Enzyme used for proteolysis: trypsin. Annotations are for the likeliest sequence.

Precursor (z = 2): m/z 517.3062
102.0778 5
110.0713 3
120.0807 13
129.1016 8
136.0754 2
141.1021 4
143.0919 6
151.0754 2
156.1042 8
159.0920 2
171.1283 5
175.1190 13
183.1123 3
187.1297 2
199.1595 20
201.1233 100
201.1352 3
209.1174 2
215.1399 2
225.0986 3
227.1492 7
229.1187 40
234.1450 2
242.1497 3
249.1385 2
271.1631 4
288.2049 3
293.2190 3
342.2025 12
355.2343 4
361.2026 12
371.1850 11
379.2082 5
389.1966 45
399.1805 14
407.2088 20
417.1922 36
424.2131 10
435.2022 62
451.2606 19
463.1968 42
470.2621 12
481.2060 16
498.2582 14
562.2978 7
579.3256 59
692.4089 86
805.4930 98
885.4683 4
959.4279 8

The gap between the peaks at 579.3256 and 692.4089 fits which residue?
The interval measures 113.0833 and matches leucine or isoleucine (L/I), residue mass 113.0841.

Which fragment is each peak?
y1 +R: 175.1190
y2 +L: 288.2049
y4 +QY: 579.3256
y5 +L: 692.4089
y6 +L: 805.4930
b2 +DI: 229.1187
b3 +L: 342.2025
y4-NH3: 562.2978
a2: 201.1233
internal LQ: 242.1497
internal LLQ: 355.2343
Y immonium: 136.0754

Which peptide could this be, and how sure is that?
  DILLQYLR, probability 99%

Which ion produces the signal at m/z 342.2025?
What appears at m/z 342.2025 is b3, namely the first 3 residues (DIL), charge 1+.

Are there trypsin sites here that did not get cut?
There are none.